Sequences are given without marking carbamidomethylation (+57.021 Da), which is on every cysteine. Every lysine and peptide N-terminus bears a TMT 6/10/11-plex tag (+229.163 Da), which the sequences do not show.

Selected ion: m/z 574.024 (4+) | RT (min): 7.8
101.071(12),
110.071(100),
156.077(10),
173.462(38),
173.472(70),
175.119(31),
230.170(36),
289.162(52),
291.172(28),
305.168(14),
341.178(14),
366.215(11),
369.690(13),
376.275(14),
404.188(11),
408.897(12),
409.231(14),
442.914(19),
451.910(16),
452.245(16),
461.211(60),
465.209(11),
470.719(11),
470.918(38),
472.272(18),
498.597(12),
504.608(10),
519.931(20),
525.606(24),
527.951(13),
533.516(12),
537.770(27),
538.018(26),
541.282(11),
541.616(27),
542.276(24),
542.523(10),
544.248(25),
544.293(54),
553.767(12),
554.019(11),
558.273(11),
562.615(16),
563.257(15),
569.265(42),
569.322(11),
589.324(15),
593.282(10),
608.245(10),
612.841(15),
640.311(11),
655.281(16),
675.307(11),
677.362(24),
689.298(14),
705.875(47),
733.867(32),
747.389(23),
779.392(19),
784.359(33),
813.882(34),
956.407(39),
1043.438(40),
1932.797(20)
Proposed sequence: NQHEKEEGM[Oxidation]QM[Oxidation]GDGGR
Match confidence: 0.99
Modifications: oxidation on M9 and oxidation on M11
Formula: C85[13C]8H151N27[15N]2O34S2
Calculated monoisotopic mass: 2292.0629 Da
Explained intensity: 41%
Bonds covered: 12 of 15
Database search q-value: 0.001
From protein: Cyclin dependent-like protein (CTHT_0002560, G0RZD3)
Location: 1470-1485
Organism: Chaetomium thermophilum
Assigned peaks: 110.071 (H immonium) | 461.211 (y(5)) | 289.162 (y(3)) | 705.875 (b(8)(2+)) | 470.918 (b(8)(3+)) | 230.170 (whole tag) | 175.119 (y(1)) | 544.248 (y(6)-CH4SO) | 677.362 (b(7)(2+)) | 519.931 (b(9)(3+)) | 779.392 (b(9)(2+)) | 472.272 (b(2)) | 452.245 (b(7)(3+) 13C) | 451.910 (b(7)(3+)) | 562.615 (b(10)(3+)) | 612.841 (b(6)(2+)) | 409.231 (b(6)(3+) 13C) | 305.168 (b(3)(2+)) | 369.690 (b(4)(2+)) | 408.897 (b(6)(3+)) | 101.071 (Q immonium) | 404.188 (y(4)) | 608.245 (y(6))

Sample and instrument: The biological source of the sample is Thermochaetoides thermophila. The sample: strain: CGMCC 3.17990; material: mycelium; medium: CCM medium; time: 3 days growth; temperature: 30, 50 and 55 °C mixed in one TMT set; fraction: 1. Enzyme: trypsin. Spectra were recorded on Q Exactive Plus using HCD fragmentation.